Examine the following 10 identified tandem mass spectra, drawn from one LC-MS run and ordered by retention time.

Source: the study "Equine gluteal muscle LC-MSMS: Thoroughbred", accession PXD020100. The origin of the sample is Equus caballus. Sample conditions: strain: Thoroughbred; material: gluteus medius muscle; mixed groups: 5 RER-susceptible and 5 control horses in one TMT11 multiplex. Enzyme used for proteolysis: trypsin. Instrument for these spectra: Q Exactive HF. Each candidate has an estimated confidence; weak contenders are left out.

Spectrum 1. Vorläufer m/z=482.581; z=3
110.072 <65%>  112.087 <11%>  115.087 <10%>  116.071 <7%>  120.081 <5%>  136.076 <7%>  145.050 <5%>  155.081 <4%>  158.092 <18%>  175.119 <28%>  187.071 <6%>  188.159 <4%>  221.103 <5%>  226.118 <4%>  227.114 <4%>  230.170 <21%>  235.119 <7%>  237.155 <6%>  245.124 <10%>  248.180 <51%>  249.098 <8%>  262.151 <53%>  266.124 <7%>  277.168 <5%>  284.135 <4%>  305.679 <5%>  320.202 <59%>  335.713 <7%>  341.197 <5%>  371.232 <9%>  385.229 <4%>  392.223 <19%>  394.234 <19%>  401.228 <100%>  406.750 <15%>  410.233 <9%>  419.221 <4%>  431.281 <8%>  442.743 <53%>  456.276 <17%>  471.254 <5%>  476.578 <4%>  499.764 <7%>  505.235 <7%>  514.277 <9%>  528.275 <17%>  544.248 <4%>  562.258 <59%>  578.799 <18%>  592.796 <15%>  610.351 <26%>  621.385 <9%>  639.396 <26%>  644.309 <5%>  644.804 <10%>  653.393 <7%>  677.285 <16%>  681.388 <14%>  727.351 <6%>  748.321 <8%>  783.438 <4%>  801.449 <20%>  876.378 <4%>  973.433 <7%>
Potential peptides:
1) (tmt)-SRPGAADGGGESR | near certain, 99%
Formula: C54[13C]4H97N20[15N]O22
Share of listed intensity explained: 45%
Residues the ladder does not order: S1-R2, G4-A5
Assigned peaks: imm R-17 = 112.087, int(PG) = 155.081, y1-17 = 158.092, y1 = 175.119, int(AD) = 187.071, int(PGA) = 226.118, whole tag = 230.170, b2^2 = 237.155, y2-17 = 245.124, y2 = 262.151, b3-17^2 = 277.168, b4-17^2 = 305.679, b5-17^2 = 341.197, b6^2 = 385.229, b7^2 = 442.743, b2-17 = 456.276, b8^2 = 471.254, prec-18^3 = 476.578, b9^2 = 499.764, y5 = 505.235, b10^2 = 528.275, y6-18 = 544.248, y6 = 562.258, b11^2 = 592.796, b4-17 = 610.351, y7 = 677.285, b5-17 = 681.388, y8 = 748.321, y10 = 876.378, y11 = 973.433

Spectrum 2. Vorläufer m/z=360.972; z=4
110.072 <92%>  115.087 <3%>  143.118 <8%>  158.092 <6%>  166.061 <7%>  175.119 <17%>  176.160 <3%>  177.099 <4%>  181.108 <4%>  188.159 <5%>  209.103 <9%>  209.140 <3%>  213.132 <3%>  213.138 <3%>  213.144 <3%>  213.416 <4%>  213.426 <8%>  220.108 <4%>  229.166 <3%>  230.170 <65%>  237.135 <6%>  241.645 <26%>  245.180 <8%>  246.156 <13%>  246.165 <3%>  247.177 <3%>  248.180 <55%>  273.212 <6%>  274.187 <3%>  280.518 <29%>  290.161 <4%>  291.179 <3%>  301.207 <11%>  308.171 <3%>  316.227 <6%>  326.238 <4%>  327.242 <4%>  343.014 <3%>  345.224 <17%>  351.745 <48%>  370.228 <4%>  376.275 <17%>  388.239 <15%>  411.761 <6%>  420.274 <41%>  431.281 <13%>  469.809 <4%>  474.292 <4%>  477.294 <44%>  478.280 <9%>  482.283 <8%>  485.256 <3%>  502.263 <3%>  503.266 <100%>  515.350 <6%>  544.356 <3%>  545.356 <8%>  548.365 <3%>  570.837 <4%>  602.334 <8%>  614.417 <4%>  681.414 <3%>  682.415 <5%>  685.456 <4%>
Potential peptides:
1) (tmt)-ASDVHAVRK(tmt) | near certain, 99%
Formula: C57[13C]8H111N17[15N]2O17
Share of listed intensity explained: 60%
Residues the ladder does not order: V7-R8
Assigned peaks: imm H = 110.072, int(HA-28) = 181.108, int(HA) = 209.103, int(VH-28) = 209.140, whole tag = 230.170, int(VH) = 237.135, a1 = 273.212, y5^3 = 280.518, b1 = 301.207, int(VHA) = 308.171, y3^2 = 316.227, y4^2 = 351.745, b2-18 = 370.228, y1 = 376.275, b2 = 388.239, y5-17^2 = 411.761, y5^2 = 420.274, y6^2 = 469.809, b3-18 = 485.256, b3 = 503.266, y2-17 = 515.350, y8^2 = 570.837, b4 = 602.334, y3-17 = 614.417, y4-17 = 685.456

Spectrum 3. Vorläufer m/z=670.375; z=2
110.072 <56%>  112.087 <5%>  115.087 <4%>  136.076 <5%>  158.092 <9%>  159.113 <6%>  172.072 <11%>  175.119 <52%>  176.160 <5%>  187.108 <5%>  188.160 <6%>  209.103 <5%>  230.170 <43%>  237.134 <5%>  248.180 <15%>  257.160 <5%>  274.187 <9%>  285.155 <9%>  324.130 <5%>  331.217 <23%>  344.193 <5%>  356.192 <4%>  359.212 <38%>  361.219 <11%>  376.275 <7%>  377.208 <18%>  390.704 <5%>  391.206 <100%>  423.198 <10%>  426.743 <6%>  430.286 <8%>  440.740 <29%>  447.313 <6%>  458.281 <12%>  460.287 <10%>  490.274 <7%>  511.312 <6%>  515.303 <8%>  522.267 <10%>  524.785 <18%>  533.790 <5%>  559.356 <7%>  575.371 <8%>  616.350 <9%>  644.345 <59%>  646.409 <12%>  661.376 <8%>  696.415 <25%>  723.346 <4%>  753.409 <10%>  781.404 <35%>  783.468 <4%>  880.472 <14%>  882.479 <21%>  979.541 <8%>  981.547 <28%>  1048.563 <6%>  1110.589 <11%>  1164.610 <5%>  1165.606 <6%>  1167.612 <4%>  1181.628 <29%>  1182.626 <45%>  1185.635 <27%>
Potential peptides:
1) (tmt)-EVGEHVVSVR | near certain, 99%
Formula: C55[13C]4H99N16[15N]O18
Share of listed intensity explained: 72%
Residues the ladder does not order: none
Assigned peaks: imm H = 110.072, imm R-17 = 112.087, y1-17 = 158.092, int(VS-28) = 159.113, y1 = 175.119, int(VS) = 187.108, whole tag = 230.170, int(HV) = 237.134, y2-17 = 257.160, y2 = 274.187, int(GEH) = 324.130, a1 = 331.217, y3-17 = 344.193, b1 = 359.212, y3 = 361.219, b5^2 = 391.206, int(VGEH) = 423.198, a2 = 430.286, b6^2 = 440.740, b2 = 458.281, y4 = 460.287, b7^2 = 490.274, b3 = 515.303, b8-18^2 = 524.785, b8^2 = 533.790, y5 = 559.356, a4 = 616.350, b4 = 644.345, prec-18^2 = 661.376, y6 = 696.415, a5 = 753.409, b5 = 781.404, b6 = 880.472, y8 = 882.479, b7 = 979.541, y9 = 981.547, b8-18 = 1048.563

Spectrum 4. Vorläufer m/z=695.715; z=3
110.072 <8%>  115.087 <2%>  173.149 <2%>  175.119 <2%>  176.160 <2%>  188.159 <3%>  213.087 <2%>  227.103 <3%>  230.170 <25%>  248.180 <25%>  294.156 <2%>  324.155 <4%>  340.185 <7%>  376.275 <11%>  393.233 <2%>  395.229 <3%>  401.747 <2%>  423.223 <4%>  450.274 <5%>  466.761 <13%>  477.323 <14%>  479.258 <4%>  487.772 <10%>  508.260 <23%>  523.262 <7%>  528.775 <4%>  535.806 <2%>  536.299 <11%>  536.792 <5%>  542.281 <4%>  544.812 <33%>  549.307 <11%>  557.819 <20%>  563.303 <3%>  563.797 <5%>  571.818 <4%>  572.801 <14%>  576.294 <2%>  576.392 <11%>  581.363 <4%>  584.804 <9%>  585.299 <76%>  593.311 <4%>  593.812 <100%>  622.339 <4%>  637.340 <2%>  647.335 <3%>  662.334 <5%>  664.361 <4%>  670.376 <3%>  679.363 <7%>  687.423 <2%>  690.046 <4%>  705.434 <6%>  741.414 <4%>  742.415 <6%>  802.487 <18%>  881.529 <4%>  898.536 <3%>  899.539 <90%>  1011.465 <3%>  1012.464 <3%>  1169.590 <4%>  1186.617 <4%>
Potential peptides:
1) (tmt)-YDRPGRPDPPEVTK(tmt) | near certain, 99%
Formula: C87[13C]8H151N23[15N]2O27
Share of listed intensity explained: 67%
Residues the ladder does not order: P4-R6
Assigned peaks: int(PD) = 213.087, int(PE) = 227.103, whole tag = 230.170, int(PPE) = 324.155, y1 = 376.275, b1 = 393.233, y5^2 = 401.747, int(PPEV) = 423.223, y6^2 = 450.274, y2 = 477.323, b6-17^2 = 479.258, b6^2 = 487.772, b2 = 508.260, int(PGRPD) = 523.262, b7^2 = 536.299, y3 = 576.392, b8-18^2 = 584.804, b8-17^2 = 585.299, b8^2 = 593.812, b3-17 = 647.335, b3 = 664.361, y4-18 = 687.423, prec-17^3 = 690.046, y4 = 705.434, y5 = 802.487, y6-18 = 881.529, y6 = 899.539, b8-17 = 1169.590, b8 = 1186.617

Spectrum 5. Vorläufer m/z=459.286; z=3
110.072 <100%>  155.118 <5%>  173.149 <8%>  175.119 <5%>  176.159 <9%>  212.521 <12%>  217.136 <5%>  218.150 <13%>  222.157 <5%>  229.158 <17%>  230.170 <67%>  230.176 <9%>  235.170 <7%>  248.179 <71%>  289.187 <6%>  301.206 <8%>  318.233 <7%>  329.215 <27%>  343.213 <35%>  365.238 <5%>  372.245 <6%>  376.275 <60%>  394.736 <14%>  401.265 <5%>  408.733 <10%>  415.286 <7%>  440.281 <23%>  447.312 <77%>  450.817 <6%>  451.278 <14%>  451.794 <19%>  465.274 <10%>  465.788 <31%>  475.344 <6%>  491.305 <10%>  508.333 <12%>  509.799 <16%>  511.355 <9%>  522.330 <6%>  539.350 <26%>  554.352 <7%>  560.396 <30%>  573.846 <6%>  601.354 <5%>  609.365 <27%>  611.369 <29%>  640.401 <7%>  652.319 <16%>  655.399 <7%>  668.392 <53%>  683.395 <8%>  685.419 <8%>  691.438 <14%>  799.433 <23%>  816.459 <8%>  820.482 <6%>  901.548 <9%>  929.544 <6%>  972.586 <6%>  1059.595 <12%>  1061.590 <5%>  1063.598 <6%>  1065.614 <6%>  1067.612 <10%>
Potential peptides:
1) (tmt)-ARVEMLAK(tmt) | near certain, 99%
Formula: C55[13C]8H112N14[15N]2O15S
Share of listed intensity explained: 44%
Residues the ladder does not order: none
Assigned peaks: b2^2 = 229.158, whole tag = 230.170, b1 = 301.206, b4^2 = 343.213, y1 = 376.275, b5^2 = 408.733, b2-17 = 440.281, y2 = 447.312, b6^2 = 465.274, b3-17 = 539.350, y3 = 560.396, b4-17 = 668.392, b4 = 685.419, y4 = 691.438, b5-17 = 799.433, b5 = 816.459, y5 = 820.482, a6 = 901.548, b6 = 929.544

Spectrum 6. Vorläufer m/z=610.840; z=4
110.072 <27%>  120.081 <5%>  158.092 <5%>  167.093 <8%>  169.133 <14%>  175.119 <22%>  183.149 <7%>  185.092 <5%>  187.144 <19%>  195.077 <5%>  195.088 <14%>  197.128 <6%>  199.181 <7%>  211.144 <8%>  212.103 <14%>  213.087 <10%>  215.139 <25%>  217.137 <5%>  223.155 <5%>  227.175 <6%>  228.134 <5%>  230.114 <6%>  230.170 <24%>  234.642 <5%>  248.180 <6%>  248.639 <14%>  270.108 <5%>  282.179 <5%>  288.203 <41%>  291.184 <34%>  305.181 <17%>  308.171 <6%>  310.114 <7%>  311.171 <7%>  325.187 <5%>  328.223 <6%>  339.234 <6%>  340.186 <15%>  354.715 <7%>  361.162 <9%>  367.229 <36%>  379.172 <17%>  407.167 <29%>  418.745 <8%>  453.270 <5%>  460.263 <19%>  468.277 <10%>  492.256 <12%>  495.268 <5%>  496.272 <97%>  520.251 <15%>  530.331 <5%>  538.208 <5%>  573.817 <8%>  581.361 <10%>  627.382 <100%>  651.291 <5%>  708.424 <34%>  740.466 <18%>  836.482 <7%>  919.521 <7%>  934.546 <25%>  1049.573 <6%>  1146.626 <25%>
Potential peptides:
1) (tmt)-HEIVQTLLMPDGHIPLEIR | near certain, 99%
Formula: C107[13C]4H183N28[15N]O30S
Share of listed intensity explained: 85%
Residues the ladder does not order: T6-M9, G12-H13, L16-E17
Assigned peaks: imm H = 110.072, y1-17 = 158.092, int(GH-28) = 167.093, y1 = 175.119, int(IP-28) = 183.149, int(PD-28) = 185.092, int(TL-28) = 187.144, int(GH) = 195.088, int(TL-18) = 197.128, int(LL-28) = 199.181, int(IP) = 211.144, int(QT-18) = 212.103, int(PD) = 213.087, int(TL) = 215.139, int(LL) = 227.175, int(VQ) = 228.134, int(QT) = 230.114, whole tag = 230.170, b2^2 = 248.639, int(PDG) = 270.108, y2 = 288.203, b3^2 = 305.181, int(GHI) = 308.171, int(DGH) = 310.114, int(TLL) = 328.223, a1 = 339.234, int(PLE) = 340.186, b4^2 = 354.715, b1 = 367.229, int(PDGH) = 407.167, b5^2 = 418.745, int(IPLE) = 453.270, b6-18^2 = 460.263, a2 = 468.277, b2 = 496.272, int(PDGHI) = 520.251, y4 = 530.331, y10^2 = 573.817, a3 = 581.361, y5 = 627.382, b4 = 708.424, y6 = 740.466, b5 = 836.482, b6-18 = 919.521, y8 = 934.546, y9 = 1049.573, y10 = 1146.626

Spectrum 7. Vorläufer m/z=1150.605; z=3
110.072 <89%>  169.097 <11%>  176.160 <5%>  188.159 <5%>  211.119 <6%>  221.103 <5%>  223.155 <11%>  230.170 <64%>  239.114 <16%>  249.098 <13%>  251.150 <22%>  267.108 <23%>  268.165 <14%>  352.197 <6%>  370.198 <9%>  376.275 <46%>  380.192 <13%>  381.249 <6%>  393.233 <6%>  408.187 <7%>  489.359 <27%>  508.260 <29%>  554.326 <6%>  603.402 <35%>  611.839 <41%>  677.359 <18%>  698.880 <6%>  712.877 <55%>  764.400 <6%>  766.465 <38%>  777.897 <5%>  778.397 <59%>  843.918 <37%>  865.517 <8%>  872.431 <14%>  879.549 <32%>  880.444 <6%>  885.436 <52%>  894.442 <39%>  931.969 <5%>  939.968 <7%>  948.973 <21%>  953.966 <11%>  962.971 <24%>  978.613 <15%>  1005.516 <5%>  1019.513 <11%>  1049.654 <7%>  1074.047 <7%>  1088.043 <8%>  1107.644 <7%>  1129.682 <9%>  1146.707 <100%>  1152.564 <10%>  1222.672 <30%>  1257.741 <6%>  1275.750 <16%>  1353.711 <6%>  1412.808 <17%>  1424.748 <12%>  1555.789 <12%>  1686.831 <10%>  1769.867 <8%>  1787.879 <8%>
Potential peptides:
1) (tmt)-YDK(tmt)IEDMAMMTHLHEPAVLYNLK(tmt) | near certain, 99%
Formula: C147[13C]12H252N33[15N]3O42S3
Share of listed intensity explained: 90%
Residues the ladder does not order: I4-E5, A17-V18
Assigned peaks: imm H = 110.072, int(PA) = 169.097, int(TH-28) = 211.119, int(TH-18) = 221.103, int(HL-28) = 223.155, whole tag = 230.170, int(TH) = 239.114, int(HE-18) = 249.098, int(HL) = 251.150, int(HE) = 267.108, int(PAV) = 268.165, int(THL) = 352.197, y1 = 376.275, int(LHE) = 380.192, int(PAVL) = 381.249, b1 = 393.233, y2 = 489.359, b2 = 508.260, b5^2 = 554.326, y3 = 603.402, b6^2 = 611.839, b7^2 = 677.359, b8^2 = 712.877, y4 = 766.465, b9^2 = 778.397, b10^2 = 843.918, b3 = 865.517, y5 = 879.549, b11-18^2 = 885.436, b11^2 = 894.442, b12-18^2 = 953.966, b12^2 = 962.971, b13^2 = 1019.513, y7 = 1049.654, b14^2 = 1088.043, b5 = 1107.644, y8-17 = 1129.682, y8 = 1146.707, b15^2 = 1152.564, b6 = 1222.672, y9-18 = 1257.741, y9 = 1275.750, b7 = 1353.711, y10 = 1412.808, b8 = 1424.748, b9 = 1555.789, b10 = 1686.831, b11-18 = 1769.867, b11 = 1787.879

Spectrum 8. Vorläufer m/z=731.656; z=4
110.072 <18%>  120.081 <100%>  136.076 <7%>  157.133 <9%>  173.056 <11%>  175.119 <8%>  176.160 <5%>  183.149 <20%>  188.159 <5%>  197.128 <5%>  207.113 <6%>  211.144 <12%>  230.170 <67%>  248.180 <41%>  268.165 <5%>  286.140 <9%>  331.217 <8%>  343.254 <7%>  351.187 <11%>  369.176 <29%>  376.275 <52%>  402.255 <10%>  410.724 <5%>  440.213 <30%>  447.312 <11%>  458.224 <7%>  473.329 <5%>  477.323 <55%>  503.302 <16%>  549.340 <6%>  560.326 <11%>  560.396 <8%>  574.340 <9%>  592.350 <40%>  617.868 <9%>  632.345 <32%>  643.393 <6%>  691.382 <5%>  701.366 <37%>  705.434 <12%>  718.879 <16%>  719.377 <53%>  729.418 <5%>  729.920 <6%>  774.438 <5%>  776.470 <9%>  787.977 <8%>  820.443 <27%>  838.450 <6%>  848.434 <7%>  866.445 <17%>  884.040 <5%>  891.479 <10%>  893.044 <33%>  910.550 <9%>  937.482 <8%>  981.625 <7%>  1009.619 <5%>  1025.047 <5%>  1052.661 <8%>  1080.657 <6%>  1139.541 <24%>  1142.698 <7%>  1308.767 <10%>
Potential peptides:
1) (tmt)-TATESFASDPILYRPVAVALDTK(tmt) | near certain, 99%
Formula: C127[13C]8H217N29[15N]2O40
Share of listed intensity explained: 65%
Residues the ladder does not order: S8-D9, P10-I11, L12-R14, P15-A17
Assigned peaks: imm F = 120.081, imm Y = 136.076, int(PI-28) = 183.149, int(PV) = 197.128, int(PI) = 211.144, whole tag = 230.170, int(PVA) = 268.165, b1 = 331.217, y1 = 376.275, b2 = 402.255, y2 = 477.323, b3 = 503.302, y3-18 = 574.340, y3 = 592.350, b4 = 632.345, int(PILYR) = 643.393, a5 = 691.382, b5-18 = 701.366, y4 = 705.434, b5 = 719.377, y5 = 776.470, y12^2 = 787.977, a6 = 838.450, b6-18 = 848.434, b6 = 866.445, y14-18^2 = 884.040, y14^2 = 893.044, b7 = 937.482, b17^2 = 1025.047, b9 = 1139.541, y9 = 1142.698

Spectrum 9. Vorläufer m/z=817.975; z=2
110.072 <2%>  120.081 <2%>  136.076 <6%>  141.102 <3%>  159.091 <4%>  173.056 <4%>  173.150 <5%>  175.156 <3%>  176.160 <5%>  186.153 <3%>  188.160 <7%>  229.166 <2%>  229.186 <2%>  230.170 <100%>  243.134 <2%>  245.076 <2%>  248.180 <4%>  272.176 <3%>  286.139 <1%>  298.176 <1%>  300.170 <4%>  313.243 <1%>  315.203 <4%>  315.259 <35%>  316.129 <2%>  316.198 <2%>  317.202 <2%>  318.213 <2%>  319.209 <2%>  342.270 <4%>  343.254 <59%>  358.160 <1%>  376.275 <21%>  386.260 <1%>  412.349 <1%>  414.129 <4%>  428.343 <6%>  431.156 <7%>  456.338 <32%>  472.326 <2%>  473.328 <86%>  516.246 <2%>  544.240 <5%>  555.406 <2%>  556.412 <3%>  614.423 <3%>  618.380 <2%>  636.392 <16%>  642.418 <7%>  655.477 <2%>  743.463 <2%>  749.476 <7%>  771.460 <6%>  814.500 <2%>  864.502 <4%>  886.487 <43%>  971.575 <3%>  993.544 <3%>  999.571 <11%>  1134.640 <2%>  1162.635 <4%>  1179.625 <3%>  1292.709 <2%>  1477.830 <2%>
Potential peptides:
1) (tmt)-IIWEDIYPK(tmt) | near certain, 99%
Formula: C74[13C]8H125N13[15N]2O19
Share of listed intensity explained: 86%
Residues the ladder does not order: none
Assigned peaks: imm Y = 136.076, imm W = 159.091, whole tag = 230.170, int(ED) = 245.076, int(IW-28) = 272.176, int(IW) = 300.170, a1 = 315.259, int(WE) = 316.129, b1 = 343.254, int(EDI) = 358.160, y1 = 376.275, a2 = 428.343, int(WED) = 431.156, b2 = 456.338, y2 = 473.328, int(IWED) = 544.240, a3 = 614.423, y3-18 = 618.380, y3 = 636.392, b3 = 642.418, a4 = 743.463, y4 = 749.476, b4 = 771.460, y5 = 864.502, b5 = 886.487, a6 = 971.575, y6 = 993.544, b6 = 999.571, a7 = 1134.640, b7 = 1162.635, y7 = 1179.625, y8 = 1292.709

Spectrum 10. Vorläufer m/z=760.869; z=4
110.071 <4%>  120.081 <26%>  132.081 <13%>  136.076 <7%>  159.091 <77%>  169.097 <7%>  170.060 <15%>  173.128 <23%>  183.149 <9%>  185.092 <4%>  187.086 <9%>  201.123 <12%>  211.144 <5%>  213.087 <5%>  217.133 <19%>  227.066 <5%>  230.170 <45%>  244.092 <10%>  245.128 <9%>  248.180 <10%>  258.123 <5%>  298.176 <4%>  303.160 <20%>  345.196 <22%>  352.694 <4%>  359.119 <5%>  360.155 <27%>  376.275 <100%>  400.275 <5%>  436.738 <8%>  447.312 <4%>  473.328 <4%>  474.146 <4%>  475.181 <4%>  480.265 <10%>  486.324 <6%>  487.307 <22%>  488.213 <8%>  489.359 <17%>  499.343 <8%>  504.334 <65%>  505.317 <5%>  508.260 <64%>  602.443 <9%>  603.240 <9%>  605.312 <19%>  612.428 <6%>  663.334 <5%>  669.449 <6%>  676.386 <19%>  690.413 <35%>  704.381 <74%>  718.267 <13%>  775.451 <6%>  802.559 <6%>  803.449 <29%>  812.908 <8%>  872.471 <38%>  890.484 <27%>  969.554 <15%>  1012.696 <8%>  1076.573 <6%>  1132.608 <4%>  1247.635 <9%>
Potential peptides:
1) (tmt)-DYPVVSIEDPFDQDDWEAWQK(tmt) | near certain, 98%
Formula: C134[13C]8H200N28[15N]2O44
Share of listed intensity explained: 80%
Residues the ladder does not order: I7-E8, P10-D15, W16-A18
Assigned peaks: imm F = 120.081, imm Y = 136.076, imm W = 159.091, int(SI-28) = 173.128, int(DP-28) = 185.092, int(SI) = 201.123, int(DP) = 213.087, int(PF-28) = 217.133, whole tag = 230.170, int(DQ) = 244.092, int(PF) = 245.128, int(AW) = 258.123, b1 = 345.196, int(DQD) = 359.119, int(DPF) = 360.155, y1 = 376.275, int(DQDD) = 474.146, int(DPFD) = 475.181, a2 = 480.265, y2-18 = 486.324, y2-17 = 487.307, int(PFDQ) = 488.213, y2 = 504.334, b2 = 508.260, int(PFDQD) = 603.240, b3 = 605.312, a4 = 676.386, y3 = 690.413, b4 = 704.381, int(PFDQDD) = 718.267, a5 = 775.451, b5 = 803.449, b6-18 = 872.471, b6 = 890.484, y6 = 1076.573, b8 = 1132.608, b9 = 1247.635